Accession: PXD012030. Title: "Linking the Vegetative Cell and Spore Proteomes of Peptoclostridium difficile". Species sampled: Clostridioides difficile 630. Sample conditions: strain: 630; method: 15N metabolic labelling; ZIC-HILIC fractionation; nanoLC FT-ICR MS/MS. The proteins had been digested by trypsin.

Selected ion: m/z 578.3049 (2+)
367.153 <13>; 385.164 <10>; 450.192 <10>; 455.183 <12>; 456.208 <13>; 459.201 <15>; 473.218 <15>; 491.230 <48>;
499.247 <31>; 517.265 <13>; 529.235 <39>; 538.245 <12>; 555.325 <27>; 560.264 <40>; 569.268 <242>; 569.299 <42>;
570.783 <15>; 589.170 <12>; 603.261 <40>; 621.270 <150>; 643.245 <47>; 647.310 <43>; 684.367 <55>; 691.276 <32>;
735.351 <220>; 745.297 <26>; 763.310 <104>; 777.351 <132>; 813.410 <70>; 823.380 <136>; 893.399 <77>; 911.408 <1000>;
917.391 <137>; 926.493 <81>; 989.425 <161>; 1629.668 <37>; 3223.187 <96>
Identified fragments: 555.325 is y5, 684.367 is y6, 813.410 is y7, 926.493 is y8, 777.351 is b7-H2O, 569.299 is p-H2O++
Possible identities: {"QTIEEGHLTK": "90%"}
Bonds covered: 4 of 9; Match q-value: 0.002; Measured neutral mass: 1154.595 Da; Order not shown by the fragments: Q1-T2, G6-K10